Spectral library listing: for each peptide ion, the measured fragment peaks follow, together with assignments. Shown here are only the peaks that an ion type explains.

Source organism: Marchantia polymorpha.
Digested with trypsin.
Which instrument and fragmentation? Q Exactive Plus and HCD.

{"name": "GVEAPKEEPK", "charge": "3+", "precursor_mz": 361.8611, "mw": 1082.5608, "mass_to_charge": [102.055, 129.102, 130.086, 147.113, 157.097, 173.092, 183.076, 201.087, 226.155, 244.165, 355.197, 364.202, 399.721, 455.237, 464.245, 484.240, 502.249, 630.346, 727.397], "intensity": [4, 100, 5, 12, 11, 14, 4, 4, 14, 28, 8, 36, 6, 16, 6, 11, 6, 7, 14], "label": ["imm E", "a2", "y1-NH3", "y1", "b2", "int(EA-CO)", "int(EA-H2O)", "int(EA)", "y2-H2O", "y2", "y3-H2O", "y6++", "y7++", "y8-H2O++", "y8++", "y4-H2O", "y4", "y5", "y6"]}
Probability: 0.99

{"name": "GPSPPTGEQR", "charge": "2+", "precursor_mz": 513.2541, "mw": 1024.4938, "mass_to_charge": [127.086, 155.081, 157.097, 167.081, 175.118, 185.092, 224.102, 242.113, 303.177, 321.154, 344.174, 392.700, 427.211, 489.242, 504.247, 590.288, 687.340, 784.393, 871.425], "intensity": [19, 22, 6, 5, 7, 7, 7, 11, 8, 3, 16, 100, 10, 4, 2, 8, 40, 26, 21], "label": ["a2", "b2", "int(PS-CO)", "int(PS-H2O)", "y1", "int(PS)", "b3-H2O", "b3", "y2", "b4-H2O", "y6++", "y7++", "y8-H2O++", "y4", "parent-H2O++", "y5", "y6", "y7", "y8"]}
Probability: 0.99